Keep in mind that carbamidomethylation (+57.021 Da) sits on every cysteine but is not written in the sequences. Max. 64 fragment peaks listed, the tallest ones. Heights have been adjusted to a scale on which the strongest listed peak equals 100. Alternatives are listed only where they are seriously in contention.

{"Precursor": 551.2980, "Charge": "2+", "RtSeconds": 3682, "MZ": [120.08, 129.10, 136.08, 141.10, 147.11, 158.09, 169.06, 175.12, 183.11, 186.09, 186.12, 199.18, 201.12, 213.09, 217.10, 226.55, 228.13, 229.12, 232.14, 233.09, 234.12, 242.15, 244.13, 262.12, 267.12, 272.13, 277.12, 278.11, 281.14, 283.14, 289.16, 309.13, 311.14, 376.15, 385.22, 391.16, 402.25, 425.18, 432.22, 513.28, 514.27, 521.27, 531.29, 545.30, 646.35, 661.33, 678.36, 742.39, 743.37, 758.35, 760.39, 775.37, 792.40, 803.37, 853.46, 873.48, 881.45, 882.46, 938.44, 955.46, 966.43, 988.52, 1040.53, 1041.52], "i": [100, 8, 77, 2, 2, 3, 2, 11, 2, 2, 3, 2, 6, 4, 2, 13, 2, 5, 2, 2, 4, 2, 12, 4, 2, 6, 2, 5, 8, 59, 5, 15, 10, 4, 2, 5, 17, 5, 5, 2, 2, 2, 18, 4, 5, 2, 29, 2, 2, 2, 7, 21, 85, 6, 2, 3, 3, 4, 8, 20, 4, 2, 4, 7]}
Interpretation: LDLNTLAEGR
How sure: 90%
Precursor mass error: -1.0 ppm | Explained intensity: 9% | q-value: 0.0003 | Species: Fervidobacterium pennivorans
Ions assigned: 158.09 (y1-NH3); 175.12 (y1); 201.12 (a2); 229.12 (b2); 232.14 (y2); 432.22 (y4); 545.30 (y5); 646.35 (y6); 742.39 (y7-H2O); 743.37 (y7-NH3); 760.39 (y7); 873.48 (y8); 988.52 (y9)
Looks chimeric with: FYNFEINR (2+), giving 289.16 (y2); 311.14 (b2); 402.25 (y3); 425.18 (b3); 531.29 (y4); 678.36 (y5); 792.40 (y6); 955.46 (y7)

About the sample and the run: This sample is of Fervidobacterium pennivorans DSM 9078 origin. Recorded for this sample: strain: DSM 9078; genome: CP003260. Proteolytic enzyme: trypsin. Tandem mass spectra were obtained on Orbitrap Exploris 480.